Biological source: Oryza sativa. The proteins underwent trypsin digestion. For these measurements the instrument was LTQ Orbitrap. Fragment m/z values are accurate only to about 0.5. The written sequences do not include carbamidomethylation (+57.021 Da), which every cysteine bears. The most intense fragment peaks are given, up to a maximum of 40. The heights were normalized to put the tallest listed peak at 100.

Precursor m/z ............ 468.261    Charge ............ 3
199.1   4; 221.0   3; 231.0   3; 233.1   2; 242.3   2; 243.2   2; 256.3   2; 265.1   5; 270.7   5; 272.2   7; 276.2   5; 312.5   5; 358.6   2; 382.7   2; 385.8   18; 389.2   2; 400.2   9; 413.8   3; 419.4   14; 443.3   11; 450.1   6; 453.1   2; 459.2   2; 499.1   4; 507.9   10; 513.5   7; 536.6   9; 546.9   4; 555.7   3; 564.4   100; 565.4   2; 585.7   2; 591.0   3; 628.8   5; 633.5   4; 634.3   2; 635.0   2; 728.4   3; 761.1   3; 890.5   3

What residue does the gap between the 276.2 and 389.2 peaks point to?
Measured gap 113.0 versus residue mass 113.1: a match to leucine or isoleucine (L/I).

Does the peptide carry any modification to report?
No, none to report.

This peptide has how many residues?
The peptide has 12 residues.

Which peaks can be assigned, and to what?
ion	m/z
y2	272.2
b2	276.2
y7^2+	385.8
b3	389.2
y3	400.2
y11^3+	419.4
y8^2+	443.3
y9^2+	507.9
y4	513.5
y10^2+	564.4
b5	633.5
b5 isotope	634.3
b8	890.5

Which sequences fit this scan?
{"FKLEDGAEIKPR": "secure"}